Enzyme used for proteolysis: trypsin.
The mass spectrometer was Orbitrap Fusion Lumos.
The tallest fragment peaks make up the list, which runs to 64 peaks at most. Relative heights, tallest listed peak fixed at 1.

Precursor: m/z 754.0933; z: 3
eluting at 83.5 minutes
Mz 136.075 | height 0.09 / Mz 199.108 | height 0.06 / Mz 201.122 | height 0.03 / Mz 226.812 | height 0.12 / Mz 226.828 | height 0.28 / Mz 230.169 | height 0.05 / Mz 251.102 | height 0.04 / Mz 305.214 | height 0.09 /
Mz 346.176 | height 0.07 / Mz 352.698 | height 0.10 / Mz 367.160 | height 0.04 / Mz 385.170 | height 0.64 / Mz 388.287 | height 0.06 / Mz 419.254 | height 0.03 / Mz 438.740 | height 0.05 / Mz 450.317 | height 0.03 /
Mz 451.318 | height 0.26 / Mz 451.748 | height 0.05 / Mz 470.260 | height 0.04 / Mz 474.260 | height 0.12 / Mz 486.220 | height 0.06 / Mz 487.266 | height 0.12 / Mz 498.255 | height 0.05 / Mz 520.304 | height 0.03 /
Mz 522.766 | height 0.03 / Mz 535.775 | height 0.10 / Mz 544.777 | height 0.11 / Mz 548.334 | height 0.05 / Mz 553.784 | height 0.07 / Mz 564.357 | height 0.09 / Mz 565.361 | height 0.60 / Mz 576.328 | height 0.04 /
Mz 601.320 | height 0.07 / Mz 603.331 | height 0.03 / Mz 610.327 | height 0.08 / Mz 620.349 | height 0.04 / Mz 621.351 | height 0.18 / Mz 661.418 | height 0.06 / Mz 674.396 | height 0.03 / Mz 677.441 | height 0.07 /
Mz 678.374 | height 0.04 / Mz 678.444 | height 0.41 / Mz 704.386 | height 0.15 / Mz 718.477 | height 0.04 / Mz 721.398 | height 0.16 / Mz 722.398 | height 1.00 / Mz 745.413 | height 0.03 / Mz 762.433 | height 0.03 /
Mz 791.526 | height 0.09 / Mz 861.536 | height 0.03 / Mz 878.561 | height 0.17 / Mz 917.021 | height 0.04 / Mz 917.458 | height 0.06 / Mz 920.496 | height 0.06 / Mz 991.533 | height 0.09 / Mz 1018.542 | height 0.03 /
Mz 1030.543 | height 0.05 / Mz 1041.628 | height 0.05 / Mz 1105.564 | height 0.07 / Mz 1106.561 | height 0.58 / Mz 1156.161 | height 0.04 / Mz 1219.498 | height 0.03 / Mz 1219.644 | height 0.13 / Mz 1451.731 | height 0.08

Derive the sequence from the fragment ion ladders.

Precursor neutral mass is 2259.258 Da (m/z 754.0933, charge state 3+).

Starting from water plus a proton (19.018), the y series reads from the C-terminus:
y1 451.318: +432.300 = K(+304.21)
y2 565.361: +114.043 = N
y3 678.444: +113.083 = L/I
y4 791.526: +113.082 = L/I
y5 878.561: +87.035 = S
y6 1041.628: +163.067 = Y
MH+ minus the last y ion: 1218.64 = a gap, not read here

b series, N-terminal residue first, counted from a proton (1.007):
b1 419.254: +418.247 = N with the terminal +304.21
b2 520.304: +101.050 = T
b3 621.351: +101.047 = T
b4 722.398: +101.047 = T
b6 920.496: +198.098 = maybe P + T; order not shown
b7 991.533: +71.037 = A
b8 1106.561: +115.028 = D
b9 1219.644: +113.083 = L/I

Putting the steps together: [TMTpro]-NTTT[198.098]ADLYSLLNK[TMTpro]. This is not a full sequence. Mass does not tell L from I, so L stands for either.

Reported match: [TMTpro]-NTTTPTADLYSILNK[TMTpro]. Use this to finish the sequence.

198.098 Da is PT, whose residues add up to 198.100.
The peptide's calculated mass is 2259.261 Da.

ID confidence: 0.99
Peaks accounted for: 136.075 [Y immonium], 199.108 [internal TP], 201.122 [internal SI], 251.102 [internal YS], 305.214 [whole tag], 385.170 [internal PTAD], 419.254 [b1], 451.318 [y1], 498.255 [internal PTADL], 520.304 [b2], 548.334 [y2-NH3], 565.361 [y2], 621.351 [b3], 661.418 [y3-NH3], 678.444 [y3], 704.386 [b4-H2O], 722.398 [b4], 791.526 [y4], 861.536 [y5-NH3], 878.561 [y5], 920.496 [b6], 991.533 [b7], 1041.628 [y6], 1106.561 [b8], 1219.644 [b9], 1451.731 [b11-H2O]